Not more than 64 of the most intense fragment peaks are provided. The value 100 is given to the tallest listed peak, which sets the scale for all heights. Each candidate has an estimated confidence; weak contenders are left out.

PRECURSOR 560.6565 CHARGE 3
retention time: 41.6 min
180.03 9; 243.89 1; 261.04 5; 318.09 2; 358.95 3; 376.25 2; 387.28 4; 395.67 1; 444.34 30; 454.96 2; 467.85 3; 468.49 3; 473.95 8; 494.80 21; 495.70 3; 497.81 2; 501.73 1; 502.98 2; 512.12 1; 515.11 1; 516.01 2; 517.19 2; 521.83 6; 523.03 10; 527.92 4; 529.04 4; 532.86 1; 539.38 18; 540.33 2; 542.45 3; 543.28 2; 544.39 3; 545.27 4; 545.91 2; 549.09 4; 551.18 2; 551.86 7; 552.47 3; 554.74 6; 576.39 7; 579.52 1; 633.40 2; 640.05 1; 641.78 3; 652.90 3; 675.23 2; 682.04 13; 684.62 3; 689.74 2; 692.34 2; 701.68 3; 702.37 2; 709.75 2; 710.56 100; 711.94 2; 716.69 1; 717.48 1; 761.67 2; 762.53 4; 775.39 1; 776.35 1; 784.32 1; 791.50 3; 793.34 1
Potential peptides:
* IM[Oxidation]GPNYTPGK[TMT6plex]K[TMT6plex] - 0.99
Modifications: oxidation on M2, a TMT 6/10/11-plex tag on K10 and a TMT 6/10/11-plex tag on K11; Molecular formula: C70[13C]8H128N16[15N]2O20S; Precursor mass error: -0.3 ppm; Share of listed intensity explained: 57%; Bond coverage: 7 of 10; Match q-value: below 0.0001; Measured neutral mass: 1678.948 Da; Residues the ladder does not order: P4-N5, P8-K10
Peaks accounted for: 261.04 b_2, 318.09 b_3, 376.25 y_1, 444.34 y_4(2+), 473.95 y_9(3+) or b_9(2+), 494.80 y_5(2+), 523.03 y_10(3+), 576.39 y_6(2+), 652.90 b_10(2+), 682.04 y_8(2+), 710.56 y_9(2+)

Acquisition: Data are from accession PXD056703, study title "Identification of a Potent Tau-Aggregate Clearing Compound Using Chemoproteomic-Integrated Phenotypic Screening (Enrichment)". The sample was sourced from Homo sapiens. Conditions of this sample: strain: SH-SY5Y; material: cell lysate; extract: streptavidin enrichment of probe-labelled proteins. The proteins had been digested by trypsin. MS/MS on Orbitrap Fusion Lumos, fragmentation by CID. Fragment m/z values are accurate only to about 0.5.